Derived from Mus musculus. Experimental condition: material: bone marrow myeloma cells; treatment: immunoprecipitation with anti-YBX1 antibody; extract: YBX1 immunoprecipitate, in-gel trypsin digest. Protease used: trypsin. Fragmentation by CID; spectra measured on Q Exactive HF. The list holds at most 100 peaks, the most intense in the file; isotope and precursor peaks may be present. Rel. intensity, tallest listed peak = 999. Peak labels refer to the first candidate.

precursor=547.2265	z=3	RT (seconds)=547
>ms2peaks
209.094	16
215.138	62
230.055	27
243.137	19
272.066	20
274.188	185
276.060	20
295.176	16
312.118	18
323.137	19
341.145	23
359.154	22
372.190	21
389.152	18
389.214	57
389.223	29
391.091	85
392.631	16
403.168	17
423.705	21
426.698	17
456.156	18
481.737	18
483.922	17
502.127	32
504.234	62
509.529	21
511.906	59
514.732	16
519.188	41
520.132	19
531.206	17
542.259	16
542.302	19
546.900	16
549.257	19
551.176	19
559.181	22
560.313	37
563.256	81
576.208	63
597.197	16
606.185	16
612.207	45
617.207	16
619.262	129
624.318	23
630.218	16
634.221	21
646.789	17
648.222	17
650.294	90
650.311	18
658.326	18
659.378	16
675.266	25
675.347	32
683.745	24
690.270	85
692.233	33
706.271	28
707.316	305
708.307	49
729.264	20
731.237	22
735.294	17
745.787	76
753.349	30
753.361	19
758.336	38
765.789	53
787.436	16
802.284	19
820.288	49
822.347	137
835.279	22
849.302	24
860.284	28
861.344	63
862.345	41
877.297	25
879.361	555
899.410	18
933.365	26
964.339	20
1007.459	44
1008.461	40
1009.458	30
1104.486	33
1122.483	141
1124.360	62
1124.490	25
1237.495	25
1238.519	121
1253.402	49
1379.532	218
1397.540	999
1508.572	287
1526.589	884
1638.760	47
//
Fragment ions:
- y2, 274.188
- y3, 389.214
- y4, 563.256
- y5, 650.294
- y6, 707.316
- y7, 822.347
- y8, 879.361
- y9, 1007.459
- y9++, 504.234
- y10, 1122.483
- y11, 1237.495
- y11++, 619.262
- y12, 1397.540
- y13, 1526.589
- b2, 243.137
- b3, 403.168
- b8, 933.365
- b12++, 683.745
- y3-NH3, 372.190
- y8-H2O, 861.344
- y10-H2O, 1104.486
- y12-H2O, 1379.532
- y12-H2O++, 690.270
- y13-H2O, 1508.572
- a2, 215.138
- internal DDK, 359.154
- internal C(pam)DV, 389.152
- internal C(cam)DD, 391.091
- internal C(cam)DDK, 519.188
- internal EC(cam)DD, 520.132
- y8-H2O isotope, 862.345
- y9 isotope, 1008.461
- y9 2nd isotope, 1009.458
Match: IEC(cam)DDKGDGSC(pam)DVR
ID confidence: high, 90%
Mods: carbamidomethylation on C3 and propionamide on C11
Monoisotopic mass: 1638.6614 Da
Intensity explained: 72%
Cleavages seen: 12 of 13
Neutral mass: 1638.658 Da
Residues whose order the peaks leave open: V13-R14